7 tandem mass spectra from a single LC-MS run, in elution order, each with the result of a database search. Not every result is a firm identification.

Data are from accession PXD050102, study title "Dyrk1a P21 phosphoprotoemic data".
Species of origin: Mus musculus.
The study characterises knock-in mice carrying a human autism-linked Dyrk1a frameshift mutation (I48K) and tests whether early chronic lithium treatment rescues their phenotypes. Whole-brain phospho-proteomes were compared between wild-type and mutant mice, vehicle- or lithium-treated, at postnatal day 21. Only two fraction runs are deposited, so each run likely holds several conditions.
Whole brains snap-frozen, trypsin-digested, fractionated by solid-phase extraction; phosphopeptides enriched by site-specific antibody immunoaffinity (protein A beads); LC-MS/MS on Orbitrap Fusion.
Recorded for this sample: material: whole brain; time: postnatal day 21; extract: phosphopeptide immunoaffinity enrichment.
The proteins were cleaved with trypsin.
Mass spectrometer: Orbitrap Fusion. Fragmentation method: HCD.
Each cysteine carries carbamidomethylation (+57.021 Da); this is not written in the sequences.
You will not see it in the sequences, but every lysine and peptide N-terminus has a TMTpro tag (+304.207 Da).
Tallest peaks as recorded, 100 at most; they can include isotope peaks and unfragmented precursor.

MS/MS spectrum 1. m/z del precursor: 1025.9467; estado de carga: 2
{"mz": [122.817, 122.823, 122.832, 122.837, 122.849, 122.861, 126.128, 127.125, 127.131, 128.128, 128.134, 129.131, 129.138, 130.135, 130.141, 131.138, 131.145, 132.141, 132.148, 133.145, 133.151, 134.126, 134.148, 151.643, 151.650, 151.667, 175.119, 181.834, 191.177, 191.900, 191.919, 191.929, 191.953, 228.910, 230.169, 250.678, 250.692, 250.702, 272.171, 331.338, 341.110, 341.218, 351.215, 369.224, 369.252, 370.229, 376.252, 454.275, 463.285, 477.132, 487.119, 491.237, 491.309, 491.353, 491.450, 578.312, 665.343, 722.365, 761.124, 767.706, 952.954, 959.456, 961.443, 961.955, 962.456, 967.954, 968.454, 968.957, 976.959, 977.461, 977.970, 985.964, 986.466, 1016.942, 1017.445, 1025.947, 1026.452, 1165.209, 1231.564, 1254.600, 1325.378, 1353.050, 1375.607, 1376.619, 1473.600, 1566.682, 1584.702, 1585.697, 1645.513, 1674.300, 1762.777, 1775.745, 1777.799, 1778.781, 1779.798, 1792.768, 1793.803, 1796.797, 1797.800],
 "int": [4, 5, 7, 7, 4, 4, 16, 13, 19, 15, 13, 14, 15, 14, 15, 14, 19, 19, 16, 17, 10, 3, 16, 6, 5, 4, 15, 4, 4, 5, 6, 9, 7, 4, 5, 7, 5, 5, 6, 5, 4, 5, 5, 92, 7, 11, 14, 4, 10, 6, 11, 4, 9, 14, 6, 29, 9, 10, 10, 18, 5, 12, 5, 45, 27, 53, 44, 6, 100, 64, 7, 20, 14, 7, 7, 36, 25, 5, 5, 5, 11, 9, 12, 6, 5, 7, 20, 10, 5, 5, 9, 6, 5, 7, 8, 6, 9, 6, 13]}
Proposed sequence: ASDSGPSSSSSSSSS(ph)PPR
Reliability: 0.75
Fragment annotation: 976.959 p-H3PO4(2+), 369.224 y3, 977.461 p-H3PO4(2+) isotope, 1025.947 p(2+), 578.312 b3, 1026.452 p(2+) isotope, 1584.702 b15-H3PO4, 132.141 reporter ion, 131.145 reporter ion, 127.131 reporter ion, 133.145 reporter ion, 134.148 reporter ion, 126.128 reporter ion, 132.148 reporter ion, 130.141 reporter ion, 128.128 reporter ion, 129.138 reporter ion, 175.119 y1, 131.138 reporter ion, 130.135 reporter ion, 376.252 b1, 129.131 reporter ion, 127.125 reporter ion, 128.134 reporter ion, 1375.607 y15-H3PO4, 370.229 y3 isotope, 1585.697 b15-H3PO4 isotope, 133.151 reporter ion, 722.365 b5, 463.285 b2, 665.343 b4, 977.970 p-H3PO4(2+) 2nd isotope, 1017.445 p-H2O(2+) isotope, 1016.942 p-H2O(2+), 272.171 y2, 1376.619 y15-H3PO4 isotope, 1473.600 y15, 1231.564 y13-H3PO4, 351.215 y3-H2O

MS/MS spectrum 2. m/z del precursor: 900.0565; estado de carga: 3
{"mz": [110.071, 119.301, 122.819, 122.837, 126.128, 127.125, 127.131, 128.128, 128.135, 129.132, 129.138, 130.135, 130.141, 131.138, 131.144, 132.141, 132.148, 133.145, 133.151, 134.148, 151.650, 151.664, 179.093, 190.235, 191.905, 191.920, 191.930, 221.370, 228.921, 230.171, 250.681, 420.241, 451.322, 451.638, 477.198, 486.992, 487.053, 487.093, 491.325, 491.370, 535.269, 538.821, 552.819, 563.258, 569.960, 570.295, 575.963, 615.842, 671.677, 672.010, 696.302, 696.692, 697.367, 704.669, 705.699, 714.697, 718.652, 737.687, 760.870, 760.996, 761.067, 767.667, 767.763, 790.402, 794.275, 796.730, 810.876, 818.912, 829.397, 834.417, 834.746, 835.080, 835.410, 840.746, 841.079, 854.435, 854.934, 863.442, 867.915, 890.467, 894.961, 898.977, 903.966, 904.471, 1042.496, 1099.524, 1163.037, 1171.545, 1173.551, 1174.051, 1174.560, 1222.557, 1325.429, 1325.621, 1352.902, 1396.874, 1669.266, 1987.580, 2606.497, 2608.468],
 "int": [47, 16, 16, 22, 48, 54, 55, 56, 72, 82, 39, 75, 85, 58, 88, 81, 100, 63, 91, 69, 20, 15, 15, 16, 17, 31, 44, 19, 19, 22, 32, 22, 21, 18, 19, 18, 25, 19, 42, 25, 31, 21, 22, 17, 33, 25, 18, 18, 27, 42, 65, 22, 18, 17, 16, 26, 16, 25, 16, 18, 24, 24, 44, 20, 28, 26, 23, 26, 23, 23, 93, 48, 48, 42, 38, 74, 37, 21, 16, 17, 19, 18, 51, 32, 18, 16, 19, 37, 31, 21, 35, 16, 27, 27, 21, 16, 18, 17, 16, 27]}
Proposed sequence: DDKHGS(ph)YENAVHS(ph)GALDD
Reliability: 0.99
Molecular formula: C95[13C]14H168N26[15N]4O45P2; Theoretical neutral mass: 2697.1606 Da; Explained intensity: 49%; Protein: T-complex protein 1 subunit alpha (Tcp1, P11983); Taxon: Mus musculus; Residues whose order the peaks leave open: K3-H4, G5-E8, A10-V11, H12-D18
Fragment annotation: 132.148 reporter ion, 133.151 reporter ion, 131.144 reporter ion, 130.141 reporter ion, 129.132 reporter ion, 132.141 reporter ion, 130.135 reporter ion, 854.435 b10-H3PO4(2+), 128.135 reporter ion, 134.148 reporter ion, 696.302 y7-H3PO4, 133.145 reporter ion, 131.138 reporter ion, 128.128 reporter ion, 127.131 reporter ion, 127.125 reporter ion, 903.966 b11-H3PO4(2+), 126.128 reporter ion, 110.071 imm(H), 129.138 reporter ion, 854.934 b10-H3PO4(2+) isotope, 904.471 b11-H3PO4(2+) isotope, 535.269 b2, 794.275 y7, 818.912 b9-H3PO4(2+), 810.876 b8(2+), 552.819 b4(2+), 420.241 b1, 697.367 b7-H3PO4(2+), 615.842 b6-H3PO4(2+), 867.915 b9(2+)

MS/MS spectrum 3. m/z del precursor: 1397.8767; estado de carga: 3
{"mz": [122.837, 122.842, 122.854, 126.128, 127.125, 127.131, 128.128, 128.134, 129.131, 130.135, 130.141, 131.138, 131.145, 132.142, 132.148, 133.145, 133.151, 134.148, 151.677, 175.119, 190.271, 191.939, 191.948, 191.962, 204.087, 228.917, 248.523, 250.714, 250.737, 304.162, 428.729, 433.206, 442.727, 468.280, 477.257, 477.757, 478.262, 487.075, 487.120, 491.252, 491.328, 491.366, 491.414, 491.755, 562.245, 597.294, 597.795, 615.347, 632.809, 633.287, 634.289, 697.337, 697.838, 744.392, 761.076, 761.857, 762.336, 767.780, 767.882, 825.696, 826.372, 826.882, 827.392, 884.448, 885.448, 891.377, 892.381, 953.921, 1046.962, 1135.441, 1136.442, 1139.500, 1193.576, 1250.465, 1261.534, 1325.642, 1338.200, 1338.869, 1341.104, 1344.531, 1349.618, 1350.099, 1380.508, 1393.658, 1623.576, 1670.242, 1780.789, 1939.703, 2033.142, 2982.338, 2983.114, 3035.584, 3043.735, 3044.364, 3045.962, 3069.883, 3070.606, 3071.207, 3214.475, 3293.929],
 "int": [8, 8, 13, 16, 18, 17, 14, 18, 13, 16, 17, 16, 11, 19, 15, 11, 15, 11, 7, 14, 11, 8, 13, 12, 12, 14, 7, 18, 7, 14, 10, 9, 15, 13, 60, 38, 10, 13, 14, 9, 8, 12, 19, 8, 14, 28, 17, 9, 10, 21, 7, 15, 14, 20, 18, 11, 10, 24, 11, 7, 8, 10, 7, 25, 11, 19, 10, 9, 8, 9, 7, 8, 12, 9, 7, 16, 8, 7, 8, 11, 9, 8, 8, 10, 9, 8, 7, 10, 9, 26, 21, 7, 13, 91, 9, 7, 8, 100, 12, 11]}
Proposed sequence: YFEM(ox)GPPDAEEEEGS(ph)GQGEEDEEDEDEEAEEER
Reliability: 0.90
Molecular formula: C160[13C]7H241N38[15N]2O82PS; Theoretical neutral mass: 4190.5552 Da; Explained intensity: 33%; Protein: Nischarin (Nisch, Q80TM9); Taxon: Mus musculus; Residues whose order the peaks leave open: M4-E20, D21-E23, E25-D26
Fragment annotation: 884.448 b5-CH4SO, 633.287 y5, 744.392 b3, 891.377 y7, 132.142 reporter ion, 127.125 reporter ion, 128.134 reporter ion, 127.131 reporter ion, 130.141 reporter ion, 126.128 reporter ion, 131.138 reporter ion, 130.135 reporter ion, 132.148 reporter ion, 133.151 reporter ion, 128.128 reporter ion, 175.119 y1, 562.245 y4, 304.162 y2, 129.131 reporter ion, 468.280 b1, 1193.576 b8-CH4SO, 134.148 reporter ion, 885.448 b5-CH4SO isotope, 131.145 reporter ion, 133.145 reporter ion, 1393.658 b10-CH4SO, 892.381 y7 isotope, 762.336 y6, 1623.576 y13, 1135.441 y9, 615.347 b2, 433.206 y3, 1250.465 y10, 634.289 y5 isotope, 1136.442 y9 isotope, 1780.789 b13-CH4SO

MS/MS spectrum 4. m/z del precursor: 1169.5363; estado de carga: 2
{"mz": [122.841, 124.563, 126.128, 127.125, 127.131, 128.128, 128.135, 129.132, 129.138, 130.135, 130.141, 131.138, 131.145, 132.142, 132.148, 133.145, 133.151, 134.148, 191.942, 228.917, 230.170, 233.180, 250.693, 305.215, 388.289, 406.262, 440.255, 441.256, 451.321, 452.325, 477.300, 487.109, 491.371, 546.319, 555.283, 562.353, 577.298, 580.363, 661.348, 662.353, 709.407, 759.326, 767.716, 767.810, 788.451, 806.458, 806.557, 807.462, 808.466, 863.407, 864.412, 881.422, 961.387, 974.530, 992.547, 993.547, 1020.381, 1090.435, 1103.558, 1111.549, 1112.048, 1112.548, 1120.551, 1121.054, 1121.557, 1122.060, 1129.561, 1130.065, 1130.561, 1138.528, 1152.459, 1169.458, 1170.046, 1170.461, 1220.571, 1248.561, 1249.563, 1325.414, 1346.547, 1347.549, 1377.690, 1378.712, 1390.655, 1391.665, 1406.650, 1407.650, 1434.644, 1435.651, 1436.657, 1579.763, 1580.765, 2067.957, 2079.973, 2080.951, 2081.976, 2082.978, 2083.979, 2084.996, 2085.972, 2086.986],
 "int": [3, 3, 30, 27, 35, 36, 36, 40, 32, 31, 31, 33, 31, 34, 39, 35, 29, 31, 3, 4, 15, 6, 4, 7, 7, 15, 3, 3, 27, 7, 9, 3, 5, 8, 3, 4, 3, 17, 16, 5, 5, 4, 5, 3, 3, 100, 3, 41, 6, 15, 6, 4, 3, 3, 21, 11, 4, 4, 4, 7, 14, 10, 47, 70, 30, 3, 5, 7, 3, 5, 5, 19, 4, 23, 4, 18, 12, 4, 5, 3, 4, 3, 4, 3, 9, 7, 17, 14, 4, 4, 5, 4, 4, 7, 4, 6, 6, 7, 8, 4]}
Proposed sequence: TAS(ph)DSDEQQWPEEK
Reliability: 0.98
Molecular formula: C84[13C]14H151N20[15N]4O39P; Theoretical neutral mass: 2337.0659 Da; Explained intensity: 80%; Protein: Sister chromatid cohesion protein PDS5 homolog B (Pds5b, Q4VA53); Taxon: Mus musculus; Residues whose order the peaks leave open: S3-D4, S5-D6
Fragment annotation: 806.458 y4, 1121.054 p-H3PO4(2+) isotope, 1120.551 p-H3PO4(2+), 807.462 y4 isotope, 129.132 reporter ion, 132.148 reporter ion, 128.128 reporter ion, 128.135 reporter ion, 133.145 reporter ion, 127.131 reporter ion, 132.142 reporter ion, 131.138 reporter ion, 129.138 reporter ion, 130.135 reporter ion, 134.148 reporter ion, 130.141 reporter ion, 131.145 reporter ion, 1121.557 p-H3PO4(2+) 2nd isotope, 126.128 reporter ion, 133.151 reporter ion, 127.125 reporter ion, 451.321 y1, 992.547 y5, 1248.561 b9-H3PO4, 1434.644 b10-H3PO4, 580.363 y2, 661.348 b4-H3PO4, 406.262 b1, 863.407 b6-H3PO4, 1435.651 b10-H3PO4 isotope, 1249.563 b9-H3PO4 isotope, 993.547 y5 isotope, 477.300 b2, 546.319 b3-H3PO4, 305.215 tag ion, 452.325 y1 isotope, 808.466 y4 2nd isotope, 864.412 b6-H3PO4 isotope, 1346.547 b9, 709.407 y3, 1580.765 y10 isotope, 662.353 b4-H3PO4 isotope, 759.326 b4, 562.353 y2-H2O, 1579.763 y10, 1377.690 y8, 1436.657 b10-H3PO4 2nd isotope, 1090.435 b7, 1122.060 p-H3PO4(2+) 3rd isotope, 788.451 y4-H2O, 961.387 b6, 974.530 y5-H2O, 1347.549 b9 isotope

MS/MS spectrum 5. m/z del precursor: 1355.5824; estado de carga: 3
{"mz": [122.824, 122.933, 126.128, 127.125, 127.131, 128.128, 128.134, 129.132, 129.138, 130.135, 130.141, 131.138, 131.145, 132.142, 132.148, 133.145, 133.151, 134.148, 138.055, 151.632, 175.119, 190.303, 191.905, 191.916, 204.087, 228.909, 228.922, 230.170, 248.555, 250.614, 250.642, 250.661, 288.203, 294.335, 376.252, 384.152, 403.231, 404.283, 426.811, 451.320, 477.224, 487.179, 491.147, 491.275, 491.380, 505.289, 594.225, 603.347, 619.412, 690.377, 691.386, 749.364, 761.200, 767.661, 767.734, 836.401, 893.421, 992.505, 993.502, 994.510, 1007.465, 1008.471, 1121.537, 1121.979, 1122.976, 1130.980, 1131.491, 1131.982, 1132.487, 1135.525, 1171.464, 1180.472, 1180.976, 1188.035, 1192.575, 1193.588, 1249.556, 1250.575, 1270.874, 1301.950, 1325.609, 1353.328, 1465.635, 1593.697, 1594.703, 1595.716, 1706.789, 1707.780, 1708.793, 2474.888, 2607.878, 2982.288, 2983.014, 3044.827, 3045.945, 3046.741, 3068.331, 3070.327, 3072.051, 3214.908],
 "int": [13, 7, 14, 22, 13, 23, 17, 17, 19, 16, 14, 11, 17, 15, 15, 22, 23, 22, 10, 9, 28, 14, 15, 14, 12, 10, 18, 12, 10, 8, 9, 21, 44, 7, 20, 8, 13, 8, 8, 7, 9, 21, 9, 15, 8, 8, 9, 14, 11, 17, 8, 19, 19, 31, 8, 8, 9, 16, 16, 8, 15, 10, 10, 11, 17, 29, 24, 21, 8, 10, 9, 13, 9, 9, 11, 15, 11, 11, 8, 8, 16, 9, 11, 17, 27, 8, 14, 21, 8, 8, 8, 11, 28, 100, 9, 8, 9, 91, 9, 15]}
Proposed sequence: AEEDSGNQNSEQIPDGGGGGGGGSDS(ph)EAESSQSSLDLR
Reliability: 0.55
Alternatives: AEEDSGNQNSEQIPDGGGGGGGGS(ph)DSEAESSQSSLDLR, 0.45
Protein: E3 ubiquitin-protein ligase HECW1 (Hecw1, Q8K4P8); Taxon: Mus musculus
Fragment annotation for the first candidate: 288.203 y2, 1130.980 y25-H3PO4(2+), 175.119 y1, 1594.703 b12 isotope, 1131.491 y25-H3PO4(2+) isotope, 133.151 reporter ion, 128.128 reporter ion, 134.148 reporter ion, 127.125 reporter ion, 133.145 reporter ion, 1707.780 b13 isotope, 376.252 b1, 129.138 reporter ion, 749.364 b4, 128.134 reporter ion, 1593.697 b12, 129.132 reporter ion, 690.377 y6, 131.145 reporter ion, 992.505 y9, 130.135 reporter ion, 993.502 y9 isotope, 1007.465 b7, 132.142 reporter ion, 132.148 reporter ion, 1193.588 y11 isotope, 126.128 reporter ion, 130.141 reporter ion, 603.347 y5, 1706.789 b13, 127.131 reporter ion, 403.231 y3, 131.138 reporter ion, 1249.556 b9, 1192.575 y11, 1465.635 b11, 1135.525 b8, 1008.471 b7 isotope, 1121.537 y10, 893.421 b6, 1171.464 y25-NH3(2+), 994.510 y9 2nd isotope, 691.386 y6 isotope, 836.401 b5, 384.152 PDGGG internal, 1708.793 b13 2nd isotope, 1595.716 b12 2nd isotope, 505.289 b2

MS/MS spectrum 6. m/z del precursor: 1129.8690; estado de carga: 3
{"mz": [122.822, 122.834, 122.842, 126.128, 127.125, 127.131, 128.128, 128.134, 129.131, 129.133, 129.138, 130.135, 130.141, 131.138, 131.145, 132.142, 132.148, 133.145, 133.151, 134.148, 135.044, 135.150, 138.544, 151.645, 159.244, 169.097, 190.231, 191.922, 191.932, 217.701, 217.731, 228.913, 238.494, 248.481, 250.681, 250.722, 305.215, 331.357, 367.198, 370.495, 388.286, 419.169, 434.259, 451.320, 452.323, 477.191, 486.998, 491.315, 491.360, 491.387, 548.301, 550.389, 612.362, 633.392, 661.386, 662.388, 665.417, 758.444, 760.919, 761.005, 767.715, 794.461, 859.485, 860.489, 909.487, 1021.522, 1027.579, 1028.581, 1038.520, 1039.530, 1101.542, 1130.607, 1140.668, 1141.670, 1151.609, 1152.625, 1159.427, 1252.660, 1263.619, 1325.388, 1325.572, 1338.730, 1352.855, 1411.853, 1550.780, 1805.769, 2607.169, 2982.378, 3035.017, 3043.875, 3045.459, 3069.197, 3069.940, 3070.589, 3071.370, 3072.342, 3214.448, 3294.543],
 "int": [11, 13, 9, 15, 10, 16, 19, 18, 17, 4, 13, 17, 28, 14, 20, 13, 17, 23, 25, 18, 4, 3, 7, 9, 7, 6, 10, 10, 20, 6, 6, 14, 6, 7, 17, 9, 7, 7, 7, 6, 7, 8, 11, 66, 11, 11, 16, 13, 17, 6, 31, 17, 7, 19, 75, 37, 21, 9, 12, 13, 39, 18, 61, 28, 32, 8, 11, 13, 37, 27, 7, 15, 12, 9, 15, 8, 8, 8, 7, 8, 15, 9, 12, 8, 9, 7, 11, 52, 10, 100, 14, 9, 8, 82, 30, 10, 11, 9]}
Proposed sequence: ENIPTPALES(ph)TES(ph)SNTTIEDEDVK
Reliability: 0.25
Alternatives: ENIPTPALES(ph)TESS(ph)NTTIEDEDVK, 0.20; ENIPTPALESTES(ph)S(ph)NTTIEDEDVK, 0.10; ENIPTPALES(ph)T(ph)ESSNTTIEDEDVK, 0.10
Fragment annotation for the first candidate: 661.386 b3, 451.320 y1, 859.485 b5, 662.388 b3 isotope, 1038.520 y6, 909.487 y5, 548.301 b2, 860.489 b5 isotope, 130.141 reporter ion, 1039.530 y6 isotope, 133.151 reporter ion, 133.145 reporter ion, 665.417 y3, 131.145 reporter ion, 128.128 reporter ion, 633.392 a3, 128.134 reporter ion, 794.461 y4, 134.148 reporter ion, 550.389 y2, 130.135 reporter ion, 129.131 reporter ion, 132.148 reporter ion, 127.131 reporter ion, 1151.609 y7, 126.128 reporter ion, 131.138 reporter ion, 1028.581 b7 isotope, 132.142 reporter ion, 129.138 reporter ion, 1140.668 b8, 1027.579 b7, 434.259 b1, 452.323 y1 isotope, 127.125 reporter ion, 1141.670 b8 isotope, 1338.730 b10-H3PO4, 758.444 b4, 1252.660 y8, 367.198 PTPA internal, 305.215 tag ion, 129.133 reporter ion, 135.150 reporter ion

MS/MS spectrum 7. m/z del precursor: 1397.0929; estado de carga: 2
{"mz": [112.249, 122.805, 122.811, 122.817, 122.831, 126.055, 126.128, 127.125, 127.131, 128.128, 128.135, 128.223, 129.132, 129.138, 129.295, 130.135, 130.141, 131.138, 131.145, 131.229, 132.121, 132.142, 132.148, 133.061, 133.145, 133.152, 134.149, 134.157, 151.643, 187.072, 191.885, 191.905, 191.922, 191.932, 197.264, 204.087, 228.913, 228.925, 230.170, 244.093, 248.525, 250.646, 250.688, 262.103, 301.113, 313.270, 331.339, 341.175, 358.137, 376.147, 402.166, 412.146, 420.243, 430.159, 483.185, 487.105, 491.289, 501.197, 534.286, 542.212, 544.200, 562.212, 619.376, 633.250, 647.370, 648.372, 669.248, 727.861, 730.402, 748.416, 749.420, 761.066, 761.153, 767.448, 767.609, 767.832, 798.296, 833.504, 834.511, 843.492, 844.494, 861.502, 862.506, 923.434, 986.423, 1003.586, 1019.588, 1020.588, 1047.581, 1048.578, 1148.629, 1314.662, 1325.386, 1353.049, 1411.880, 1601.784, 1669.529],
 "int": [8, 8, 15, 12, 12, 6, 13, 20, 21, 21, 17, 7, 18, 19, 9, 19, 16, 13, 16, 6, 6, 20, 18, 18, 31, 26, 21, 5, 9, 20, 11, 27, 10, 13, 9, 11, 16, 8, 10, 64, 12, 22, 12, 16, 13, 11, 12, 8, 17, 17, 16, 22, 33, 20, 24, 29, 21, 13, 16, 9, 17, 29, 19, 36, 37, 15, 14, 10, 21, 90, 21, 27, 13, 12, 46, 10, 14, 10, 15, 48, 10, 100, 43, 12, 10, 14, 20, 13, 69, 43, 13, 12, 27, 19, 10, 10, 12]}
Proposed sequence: DNLTLWTS(ph)DTQGDEAEAGEGGEN
Reliability: 0.70
Alternatives: DNLTLWTSDT(ph)QGDEAEAGEGGEN, 0.30
Protein: 14-3-3 protein zeta/delta (Ywhaz, P63101); Taxon: Mus musculus
Fragment annotation for the first candidate: 861.502 b5, 748.416 b4, 1047.581 b6, 244.093 y2-H2O, 843.492 b5-H2O, 862.506 b5 isotope, 1048.578 b6 isotope, 647.370 b3, 633.250 y7, 420.243 b1, 133.145 reporter ion, 562.212 y6, 133.152 reporter ion, 128.128 reporter ion, 127.131 reporter ion, 134.149 reporter ion, 730.402 b4-H2O, 749.420 b4 isotope, 132.142 reporter ion, 1019.588 a6, 127.125 reporter ion, 187.072 GE internal, 430.159 QGDE internal, 619.376 a3, 129.138 reporter ion, 130.135 reporter ion, 132.148 reporter ion, 129.132 reporter ion, 128.135 reporter ion, 544.200 y6-H2O, 376.147 y4, 358.137 y4-H2O, 402.166 DTQG internal, 131.145 reporter ion, 130.141 reporter ion, 534.286 b2, 262.103 y2, 648.372 b3 isotope, 301.113 y3-H2O, 126.128 reporter ion, 1148.629 b7, 1020.588 a6 isotope, 131.138 reporter ion, 833.504 a5, 844.494 b5-H2O isotope, 134.157 reporter ion